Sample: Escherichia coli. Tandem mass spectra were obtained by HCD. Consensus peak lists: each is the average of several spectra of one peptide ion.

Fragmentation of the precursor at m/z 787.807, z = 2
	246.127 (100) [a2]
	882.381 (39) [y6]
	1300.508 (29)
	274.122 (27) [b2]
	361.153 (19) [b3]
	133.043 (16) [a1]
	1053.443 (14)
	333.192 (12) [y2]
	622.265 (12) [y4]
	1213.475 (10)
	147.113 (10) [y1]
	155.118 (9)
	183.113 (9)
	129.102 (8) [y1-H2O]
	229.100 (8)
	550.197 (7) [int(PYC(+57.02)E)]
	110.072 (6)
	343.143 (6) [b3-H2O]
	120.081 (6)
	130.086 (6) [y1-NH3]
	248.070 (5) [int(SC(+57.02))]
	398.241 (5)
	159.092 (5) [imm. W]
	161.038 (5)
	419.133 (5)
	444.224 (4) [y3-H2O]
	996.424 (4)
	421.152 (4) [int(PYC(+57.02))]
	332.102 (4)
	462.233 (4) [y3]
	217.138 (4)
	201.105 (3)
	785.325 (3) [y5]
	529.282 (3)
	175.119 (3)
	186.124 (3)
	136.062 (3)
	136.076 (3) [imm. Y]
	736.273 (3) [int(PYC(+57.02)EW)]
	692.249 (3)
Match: C(+57.02)LSC(+57.02)GN(+0.98)PYC(+57.02)EWK
Confidence in the match: 99%
Modifications: carbamidomethylation on C1, carbamidomethylation on C4, deamidation on N6 and carbamidomethylation on C9 | Bonds covered: 8 of 11 | Protein's organism: Escherichia coli | Residues the ladder does not order: C1-L2, C4-N6